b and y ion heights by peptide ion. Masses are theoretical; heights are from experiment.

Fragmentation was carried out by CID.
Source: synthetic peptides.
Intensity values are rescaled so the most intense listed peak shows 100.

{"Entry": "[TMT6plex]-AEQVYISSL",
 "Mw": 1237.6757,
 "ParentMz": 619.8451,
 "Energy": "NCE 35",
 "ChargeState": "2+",
 "masses": [219.134,306.166,419.250,558.308,582.313,657.377,681.382,820.440,933.524,1020.556],
 "heights": [11,33,13,4,20,24,2,39,100,24],
 "ann": ["y2","y3","y4","b3","y5","b4","y6","b5","b6","b7"]}

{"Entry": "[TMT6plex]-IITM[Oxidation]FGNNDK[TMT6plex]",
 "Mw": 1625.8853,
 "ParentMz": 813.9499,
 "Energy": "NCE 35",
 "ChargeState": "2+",
 "masses": [343.254,376.276,456.338,491.303,557.386,605.346,642.826,704.421,719.389,776.410,851.490,908.511,923.478,1022.554,1070.514,1136.597,1171.562,1251.624,1284.646],
 "heights": [34,100,36,9,25,8,2,22,10,37,12,8,36,5,13,6,28,58,29],
 "ann": ["b1","y1","b2","y2","b3","y3","y9²⁺","b4","y4","y5","b5","b6","y6","b7","y7","b8","y8","b9","y9"]}

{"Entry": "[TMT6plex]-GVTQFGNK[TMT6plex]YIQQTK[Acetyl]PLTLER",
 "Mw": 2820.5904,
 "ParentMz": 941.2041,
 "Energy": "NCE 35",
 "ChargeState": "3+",
 "masses": [287.192,304.162,386.260,417.246,449.771,487.308,500.295,518.293,615.366,631.377,645.882,684.896,727.414,728.430,762.435,783.956,819.456,847.985,898.536,912.014,933.499,945.057,962.538,999.583,1002.078,1030.589,1047.591,1096.117,1104.123,1127.642,1152.659,1168.152,1203.183,1218.676,1255.700,1259.725,1268.210,1290.757,1324.247,1368.785,1453.820,1531.848,1566.904,1694.963,1823.022,1924.069],
 "heights": [5,2,11,5,1,8,2,10,20,15,48,2,92,100,20,82,7,76,37,59,6,5,27,38,7,18,92,5,24,30,16,14,10,41,42,4,11,4,42,24,4,14,7,4,2,4],
 "ann": ["b1","y2","b2","y3","y7²⁺","b3","y8²⁺","y4","b4","y5","b8²⁺","y11²⁺","b9²⁺","y6","b5","b10²⁺","b6","b11²⁺","y7","b12²⁺","b7","y13²⁺","b13²⁺","y8","y14²⁺","y15²⁺","b14²⁺","b15²⁺","y16²⁺","y9","b16²⁺","y17²⁺","b17²⁺","y18²⁺","y10","b18²⁺","y19²⁺","b8","b19²⁺","y11","b9","y12","b10","b11","b12","b13"]}

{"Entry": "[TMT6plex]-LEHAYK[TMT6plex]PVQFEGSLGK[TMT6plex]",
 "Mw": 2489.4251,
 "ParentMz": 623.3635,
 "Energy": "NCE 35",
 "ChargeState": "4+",
 "masses": [273.694,305.182,340.700,376.276,400.910,422.232,433.297,466.283,472.297,508.969,546.381,547.806,600.861,609.356,633.413,645.866,649.387,673.719,686.719,690.435,698.921,705.726,762.951,819.477,824.495,836.485,901.006,906.027,929.517,973.033],
 "heights": [3,3,3,11,7,1,100,4,3,15,12,3,40,4,4,3,54,1,94,15,4,26,7,3,1,4,14,3,6,10],
 "ann": ["y3²⁺","b3²⁺","b4²⁺","y1","b6³⁺","b5²⁺","y2","b8³⁺","b2","b9³⁺","y3","y8²⁺","b6²⁺","b3","y4","y10²⁺","b7²⁺","y14³⁺","b14³⁺","y5","b8²⁺","b15³⁺","b9²⁺","y6","y11²⁺","b10²⁺","b11²⁺","y12²⁺","b12²⁺","b13²⁺"]}

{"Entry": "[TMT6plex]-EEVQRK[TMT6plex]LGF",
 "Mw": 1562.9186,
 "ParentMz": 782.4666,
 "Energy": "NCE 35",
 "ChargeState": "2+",
 "masses": [359.213,436.245,488.255,489.308,538.843,587.324,603.364,614.874,671.416,693.450,699.927,715.382,849.551,871.484,977.609,1076.678,1205.720],
 "heights": [20,1,35,13,36,16,56,52,46,34,100,13,13,19,10,26,16],
 "ann": ["b1","b5²⁺","b2","y6²⁺","y7²⁺","b3","y8²⁺","b6²⁺","b7²⁺","y4","b8²⁺","b4","y5","b5","y6","y7","y8"]}

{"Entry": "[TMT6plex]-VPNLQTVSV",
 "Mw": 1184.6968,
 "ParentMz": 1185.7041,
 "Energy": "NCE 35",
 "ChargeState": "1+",
 "masses": [540.334,653.418,781.477,857.473,882.525,981.593,1068.625],
 "heights": [6,28,31,41,40,100,37],
 "ann": ["b3","b4","b5","y8","b6","b7","b8"]}

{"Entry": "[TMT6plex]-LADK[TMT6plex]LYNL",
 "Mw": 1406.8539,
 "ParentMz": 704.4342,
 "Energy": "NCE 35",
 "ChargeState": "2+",
 "masses": [343.254,414.291,443.792,500.334,529.318,533.311,581.865,638.887,879.550,886.576,994.577,999.660,1065.614,1162.724],
 "heights": [12,5,18,22,59,2,53,100,49,2,9,2,16,2],
 "ann": ["b1","b2","b4²⁺","b5²⁺","b3","y7²⁺","b6²⁺","b7²⁺","y5","b4","y6","b5","y7","b6"]}

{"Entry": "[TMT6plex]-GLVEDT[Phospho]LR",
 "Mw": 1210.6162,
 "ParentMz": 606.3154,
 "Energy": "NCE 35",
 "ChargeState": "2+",
 "masses": [175.119,287.192,288.203,400.276,406.681,463.223,469.217,499.344,584.244,628.387,713.287,743.414,812.355,924.428,925.439,1037.512],
 "heights": [12,4,100,13,3,5,13,22,43,30,3,50,5,6,3,11],
 "ann": ["y1","b1","y2","b2","y6²⁺","y7²⁺","y3","b3","y4","b4","y5","b5","y6","b6","y7","b7"]}

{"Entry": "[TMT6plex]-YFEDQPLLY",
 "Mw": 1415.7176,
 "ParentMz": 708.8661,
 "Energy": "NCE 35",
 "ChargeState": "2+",
 "masses": [295.165,505.302,669.345,784.371,912.430,1122.567,1235.651],
 "heights": [17,100,2,2,88,55,2],
 "ann": ["y2","y4","b3","b4","b5","b7","b8"]}